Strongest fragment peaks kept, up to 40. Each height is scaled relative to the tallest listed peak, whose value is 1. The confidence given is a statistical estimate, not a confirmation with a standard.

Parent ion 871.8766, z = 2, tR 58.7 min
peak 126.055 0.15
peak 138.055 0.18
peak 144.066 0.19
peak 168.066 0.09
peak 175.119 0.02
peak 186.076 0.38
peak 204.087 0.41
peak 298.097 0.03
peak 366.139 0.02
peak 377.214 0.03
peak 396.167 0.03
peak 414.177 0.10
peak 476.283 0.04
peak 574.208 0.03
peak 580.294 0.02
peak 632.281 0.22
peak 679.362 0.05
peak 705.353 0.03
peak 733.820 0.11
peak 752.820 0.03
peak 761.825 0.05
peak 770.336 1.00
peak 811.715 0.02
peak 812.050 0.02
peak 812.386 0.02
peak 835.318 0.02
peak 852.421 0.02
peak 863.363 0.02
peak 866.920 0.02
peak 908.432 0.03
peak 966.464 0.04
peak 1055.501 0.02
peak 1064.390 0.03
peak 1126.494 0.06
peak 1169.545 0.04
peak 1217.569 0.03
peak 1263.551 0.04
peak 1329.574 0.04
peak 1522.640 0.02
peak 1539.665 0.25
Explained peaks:
y1 +R 175.119
y3 +TT[HexNAc] 580.294
y4 +V 679.362
y6 +ND 908.432
y7 +F 1055.501
y8 +N 1169.545
y9 +C[Carbamidomethyl] 1329.574
y10++ +H 733.820
b3 +FEH 414.177
b4 +C[Carbamidomethyl] 574.208
b6 +NF 835.318
b8 +ND 1064.390
b3-H2O 396.167
precursor-NH3++ 863.363
Sequence: FEHC[Carbamidomethyl]NFNDVTT[HexNAc]R
How sure: 20%
Other contenders: FEHC[Carbamidomethyl]NFNDVT[HexNAc]TR 20%
Too few site-determining ions to place the modification firmly.
Measured neutral mass: 1741.739 Da

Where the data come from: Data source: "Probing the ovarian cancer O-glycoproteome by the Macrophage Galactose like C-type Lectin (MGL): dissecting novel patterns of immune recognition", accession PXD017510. The origin of the sample is Homo sapiens. Conditions of this sample: strain: OVCAR-3; material: total cell lysate; genotype: COSMC knockout (SimpleCell); medium: RPMI 1640 with 10% fetal calf serum; health: ovarian cancer; extract: VVA lectin weak affinity chromatography Tn-glycopeptide enrichment. Protease: trypsin. Instrument = Orbitrap Fusion; fragmentation = HCD.